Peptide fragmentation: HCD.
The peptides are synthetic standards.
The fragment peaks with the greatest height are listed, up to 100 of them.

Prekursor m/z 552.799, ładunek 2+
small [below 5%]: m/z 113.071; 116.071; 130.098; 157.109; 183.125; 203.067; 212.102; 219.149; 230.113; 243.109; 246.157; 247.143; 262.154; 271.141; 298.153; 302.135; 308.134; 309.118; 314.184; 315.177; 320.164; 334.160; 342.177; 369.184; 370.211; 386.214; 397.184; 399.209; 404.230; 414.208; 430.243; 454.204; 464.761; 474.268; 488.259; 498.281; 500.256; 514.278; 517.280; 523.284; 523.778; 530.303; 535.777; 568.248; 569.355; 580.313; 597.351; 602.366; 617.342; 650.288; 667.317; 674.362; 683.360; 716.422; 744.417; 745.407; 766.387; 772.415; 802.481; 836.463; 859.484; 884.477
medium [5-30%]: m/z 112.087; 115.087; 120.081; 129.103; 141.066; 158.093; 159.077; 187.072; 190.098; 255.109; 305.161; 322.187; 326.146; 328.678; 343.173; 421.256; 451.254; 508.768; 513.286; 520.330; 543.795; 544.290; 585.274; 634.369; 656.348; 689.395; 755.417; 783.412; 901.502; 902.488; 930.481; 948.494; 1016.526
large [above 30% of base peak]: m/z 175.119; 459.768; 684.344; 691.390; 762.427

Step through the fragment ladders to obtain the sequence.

Precursor at m/z 552.799 and 2+, hence neutral mass 1103.583 Da.

Take water plus a proton (19.018) as the start and read the y series from the C-terminus:
y1 175.119: +156.101 = R
y2 322.187: +147.068 = F
y3 421.256: +99.069 = V
y4 520.330: +99.074 = V
y5 634.369: +114.039 = N
y6 691.390: +57.021 = G
y7 762.427: +71.037 = A
The gap from the last y ion to the whole peptide (MH+) is 342.16, which corresponds to possibly R + W

The b-ion series, read from the N-terminus, with a start of 1.007 (one proton):
b 187.072: +186.065 = possibly W, or A + D, or E + G
b 343.173: +156.101 = R
b 414.208: +71.035 = A
b 585.274: +171.066 = possibly G + N
b 684.344: +99.070 = V
b 783.412: +99.068 = V
b 930.481: +147.069 = F
Whole peptide (MH+, less water) minus the last b ion: 156.10 = R

What the steps support is [186.065]RAGNVVFR; they leave the rest open.

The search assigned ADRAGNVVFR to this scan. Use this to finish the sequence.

AD weighs 186.064, for the gap of 186.065.
Total: 1103.584 Da calculated, 1103.583 Da from the precursor.

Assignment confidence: 99%
Marked peaks: 175.119 -> y1; 322.187 -> y2; 421.256 -> y3; 520.330 -> y4; 634.369 -> y5; 691.390 -> y6; 762.427 -> y7; 459.768 -> y8++; 517.280 -> y9++; 187.072 -> b2; 343.173 -> b3; 414.208 -> b4; 585.274 -> b6; 684.344 -> b7; 783.412 -> b8; 930.481 -> b9; 157.109 -> y1-H2O; 158.093 -> y1-NH3; 305.161 -> y2-NH3; 404.230 -> y3-NH3; 617.342 -> y5-NH3; 674.362 -> y6-NH3; 745.407 -> y7-NH3; 901.502 -> y8-NH3; 451.254 -> y8-NH3++; 1016.526 -> y9-NH3; 508.768 -> y9-NH3++; 326.146 -> b3-NH3; 397.184 -> b4-NH3; 454.204 -> b5-NH3; 568.248 -> b6-NH3; 667.317 -> b7-NH3; 334.160 -> b7-NH3++; 766.387 -> b8-NH3; 159.077 -> a2; 315.177 -> a3; 386.214 -> a4; 656.348 -> a7; 755.417 -> a8; 902.488 -> a9; 543.795 -> prec-H2O++; 544.290 -> prec-NH3++; 219.149 -> internal-VF-CO; 243.109 -> internal-AGN; 247.143 -> internal-VF; 271.141 -> internal-GNV; 342.177 -> internal-AGNV; 370.211 -> internal-GNVV; 399.209 -> internal-RAGN; 112.087 -> Imm-R-NH3; 120.081 -> Imm-F
Likely also present: SDVISKVEAR [z=2] - 203.067 -> b2; 246.157 -> y2; 302.135 -> b3; 474.268 -> y4; 602.366 -> y5; 689.395 -> y6; 802.481 -> y7